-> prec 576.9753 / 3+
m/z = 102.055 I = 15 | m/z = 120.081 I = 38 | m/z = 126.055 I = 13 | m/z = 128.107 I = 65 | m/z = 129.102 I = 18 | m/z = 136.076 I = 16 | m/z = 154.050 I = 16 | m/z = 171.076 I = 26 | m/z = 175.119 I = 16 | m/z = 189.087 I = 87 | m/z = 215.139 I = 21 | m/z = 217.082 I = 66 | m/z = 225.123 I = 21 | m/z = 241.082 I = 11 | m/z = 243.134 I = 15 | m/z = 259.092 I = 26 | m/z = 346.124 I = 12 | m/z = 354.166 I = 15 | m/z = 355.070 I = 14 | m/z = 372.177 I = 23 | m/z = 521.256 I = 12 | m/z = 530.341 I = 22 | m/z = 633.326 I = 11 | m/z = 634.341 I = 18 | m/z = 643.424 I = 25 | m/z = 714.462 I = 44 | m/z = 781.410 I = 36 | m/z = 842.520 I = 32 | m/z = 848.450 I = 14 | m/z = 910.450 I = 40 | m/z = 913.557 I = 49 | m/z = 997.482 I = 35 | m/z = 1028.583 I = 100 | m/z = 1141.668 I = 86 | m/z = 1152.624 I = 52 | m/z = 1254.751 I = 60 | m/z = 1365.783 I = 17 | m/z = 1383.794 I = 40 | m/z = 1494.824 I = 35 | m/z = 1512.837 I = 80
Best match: SQ(+0.98)EELLDAQALLNKR
Probability: 95%
Mods: deamidation on Q2 | Chemical formula: C73H125N21O27 | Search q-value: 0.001
Assigned peaks: 102.055 Imm-E; 175.119 y1; 189.087 a2; 215.139 EL-CO internal; 217.082 b2; 225.123 EL-H2O internal; 241.082 Q(+0.98)E-H2O internal; 243.134 EL internal; 259.092 Q(+0.98)E internal; 346.124 b3; 354.166 EEL-H2O internal; 372.177 EEL internal; 530.341 y4; 643.424 y5; 714.462 y6; 842.520 y7; 913.557 y8; 1028.583 y9; 1141.668 y10; 1254.751 y11; 1365.783 y12-H2O; 1383.794 y12; 1494.824 y13-H2O; 1512.837 y13

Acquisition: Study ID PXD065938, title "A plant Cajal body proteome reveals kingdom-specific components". Sample species: Nicotiana benthamiana. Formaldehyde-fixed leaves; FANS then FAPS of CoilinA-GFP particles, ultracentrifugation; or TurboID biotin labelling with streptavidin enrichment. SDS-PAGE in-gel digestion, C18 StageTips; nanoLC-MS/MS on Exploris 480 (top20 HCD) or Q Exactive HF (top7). Sample conditions: material: leaf nuclear fractions and isolated Cajal bodies; extract: fluorescence-activated sorted nuclei and particles, crosslink reversed; method: label-free, Orbitrap Exploris 480, top20 HCD; pooled peak list. enzyme=trypsin. The software merged each recognised isotope cluster into one peak at charge 1.